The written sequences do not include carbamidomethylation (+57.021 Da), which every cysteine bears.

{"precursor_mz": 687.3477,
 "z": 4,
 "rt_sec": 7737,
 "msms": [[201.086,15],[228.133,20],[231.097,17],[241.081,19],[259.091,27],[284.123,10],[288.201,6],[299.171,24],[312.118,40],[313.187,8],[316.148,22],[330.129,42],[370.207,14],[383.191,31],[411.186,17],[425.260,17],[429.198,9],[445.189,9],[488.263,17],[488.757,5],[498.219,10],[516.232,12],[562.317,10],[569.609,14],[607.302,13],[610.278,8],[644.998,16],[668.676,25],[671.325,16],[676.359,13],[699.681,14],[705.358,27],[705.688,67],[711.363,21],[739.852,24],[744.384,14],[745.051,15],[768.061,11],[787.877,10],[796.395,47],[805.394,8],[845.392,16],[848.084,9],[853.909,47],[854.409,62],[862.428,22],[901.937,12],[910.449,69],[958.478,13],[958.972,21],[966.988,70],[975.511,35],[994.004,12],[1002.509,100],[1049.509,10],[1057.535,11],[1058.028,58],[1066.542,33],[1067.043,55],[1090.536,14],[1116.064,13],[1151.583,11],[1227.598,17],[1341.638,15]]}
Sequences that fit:
1. SVEEAVQALIDLHNHDLGENHHLR - secure
Modifications: none; Formula: C117H184N38O39; Precursor error: +1.2 ppm; Share of listed intensity explained: 84%; Species: Homo sapiens; Residues the ladder does not order: S1-E3, L23-R24
Fragment assignments: 201.086 (internal EA); 228.133 (internal VQ); 231.097 (internal EE-CO); 241.081 (internal EE-H2O); 259.091 (internal EE); 288.201 (y2); 299.171 (internal AVQ); 312.118 (internal EEA-H2O); 313.187 (internal QAL); 316.148 (b3); 330.129 (internal EEA); 370.207 (internal AVQA); 425.260 (y3); 429.198 (internal VEEA); 445.189 (b4); 488.263 (y8++); 498.219 (b5-H2O); 516.232 (b5); 562.317 (y4); 569.609 (y14+++); 607.302 (y15+++); 644.998 (y16+++); 668.676 (y17+++); 671.325 (y11++); 676.359 (y5); 711.363 (y18+++); 739.852 (y12++); 744.384 (y19+++); 768.061 (y20+++); 787.877 (y13-NH3++); 796.395 (y13++); 805.394 (y6); 845.392 (y7-NH3); 853.909 (y14++); 854.409 (y14++ isotope); 862.428 (y7); 901.937 (y15-NH3++); 910.449 (y15++); 958.478 (y8-NH3); 966.988 (y16++); 975.511 (y8); 994.004 (y17-NH3++); 1002.509 (y17++); 1057.535 (y18-H2O++); 1058.028 (y18-NH3++); 1066.542 (y18++); 1067.043 (y18++ isotope); 1090.536 (y9); 1116.064 (y19++); 1151.583 (y20++); 1227.598 (y10); 1341.638 (y11)

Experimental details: In terms of species, the sample is from Homo sapiens. Recorded for this sample: strain: K562; treatment: none (nuclear proteome); extract: nuclear extract, FASP digest; method: label-free, SAX fractionation; fraction: SAX pH 4. Precursors were fragmented using HCD.